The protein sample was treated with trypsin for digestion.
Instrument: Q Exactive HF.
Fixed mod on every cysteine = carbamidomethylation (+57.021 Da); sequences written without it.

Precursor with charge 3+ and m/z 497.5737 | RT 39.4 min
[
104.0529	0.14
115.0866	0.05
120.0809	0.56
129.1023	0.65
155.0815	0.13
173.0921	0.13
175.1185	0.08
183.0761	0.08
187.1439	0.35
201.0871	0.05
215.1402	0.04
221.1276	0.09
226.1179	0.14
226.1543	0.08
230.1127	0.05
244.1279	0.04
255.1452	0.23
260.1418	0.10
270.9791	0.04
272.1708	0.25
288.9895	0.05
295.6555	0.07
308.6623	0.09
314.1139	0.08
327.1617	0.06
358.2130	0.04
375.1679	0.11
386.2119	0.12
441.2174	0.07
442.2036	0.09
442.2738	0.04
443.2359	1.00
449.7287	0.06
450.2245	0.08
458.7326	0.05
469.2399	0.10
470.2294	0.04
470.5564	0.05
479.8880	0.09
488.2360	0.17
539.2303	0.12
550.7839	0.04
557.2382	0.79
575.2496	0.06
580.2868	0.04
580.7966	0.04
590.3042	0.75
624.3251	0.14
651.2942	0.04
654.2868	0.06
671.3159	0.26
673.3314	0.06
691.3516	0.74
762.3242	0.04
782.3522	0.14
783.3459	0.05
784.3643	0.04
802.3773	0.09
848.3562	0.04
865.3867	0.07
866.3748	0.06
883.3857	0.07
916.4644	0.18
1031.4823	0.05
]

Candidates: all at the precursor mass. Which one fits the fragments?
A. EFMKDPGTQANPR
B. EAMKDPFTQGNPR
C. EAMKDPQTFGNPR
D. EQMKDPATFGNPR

C = EAMKDPQTFGNPR. In terms of matched b and y ions, the counts are 3 for A, 10 for B, 12 for C and 7 for D.

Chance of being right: 0.99
Peak annotations:
175.1185: y1
272.1708: y2
386.2119: y3
443.2359: y4
590.3042: y5
295.6555: y5++
691.3516: y6
916.4644: y8
458.7326: y8++
1031.4823: y9
201.0871: b2
575.2496: b5
255.1452: y2-NH3
673.3314: y6-H2O
802.3773: y7-NH3
449.7287: y8-H2O++
450.2245: y8-NH3++
183.0761: b2-H2O
314.1139: b3-H2O
557.2382: b5-H2O
654.2868: b6-H2O
782.3522: b7-H2O
883.3857: b8-H2O
173.0921: a2
226.1179: internal-PQ
230.1127: internal-QT
244.1279: internal-KD
260.1418: internal-MK
375.1679: internal-MKD
469.2399: internal-KDPQ
104.0529: immonium M
120.0809: immonium F